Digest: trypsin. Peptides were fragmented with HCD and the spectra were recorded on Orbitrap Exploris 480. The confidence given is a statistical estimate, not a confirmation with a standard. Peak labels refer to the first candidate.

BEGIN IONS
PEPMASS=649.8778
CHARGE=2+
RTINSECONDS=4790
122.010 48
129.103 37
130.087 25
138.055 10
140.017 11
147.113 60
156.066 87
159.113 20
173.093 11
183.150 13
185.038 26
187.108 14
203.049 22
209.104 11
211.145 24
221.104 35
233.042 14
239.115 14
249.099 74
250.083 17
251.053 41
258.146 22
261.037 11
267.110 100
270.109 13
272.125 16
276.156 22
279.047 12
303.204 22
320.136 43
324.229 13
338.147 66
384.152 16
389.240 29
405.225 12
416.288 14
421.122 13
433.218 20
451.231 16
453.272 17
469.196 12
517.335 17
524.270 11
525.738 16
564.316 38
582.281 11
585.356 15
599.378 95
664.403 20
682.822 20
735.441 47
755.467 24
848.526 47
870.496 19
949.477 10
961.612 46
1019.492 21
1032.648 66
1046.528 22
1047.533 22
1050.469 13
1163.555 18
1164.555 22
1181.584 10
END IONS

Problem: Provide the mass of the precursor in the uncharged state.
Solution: Computed: 1297.741 Da. Method: (m/z − 1.00728) × 2.

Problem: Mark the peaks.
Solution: y1-H2O at 129.103 | y1-NH3 at 130.087 | y1 at 147.113 | internal-HA at 209.104 | a2 at 239.115 | b2-H2O at 249.099 | b2 at 267.110 | y3 at 303.204 | b3-H2O at 320.136 | b3 at 338.147 | y4 at 416.288 | b4-H2O at 433.218 | b4 at 451.231 | y5 at 517.335 | b5 at 564.316 | y11++ at 585.356 | y6 at 664.403 | y7 at 735.441 | y8 at 848.526 | y9 at 961.612 | y10 at 1032.648

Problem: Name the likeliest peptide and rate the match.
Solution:
1. EHALLAFTLGVK: 99%

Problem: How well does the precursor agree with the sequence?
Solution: That is an error of +1.3 ppm, since the calculated m/z is 649.8770.

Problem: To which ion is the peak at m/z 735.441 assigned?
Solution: m/z 735.441 corresponds to y7, i.e. the last 7 residues (AFTLGVK), charge 1+.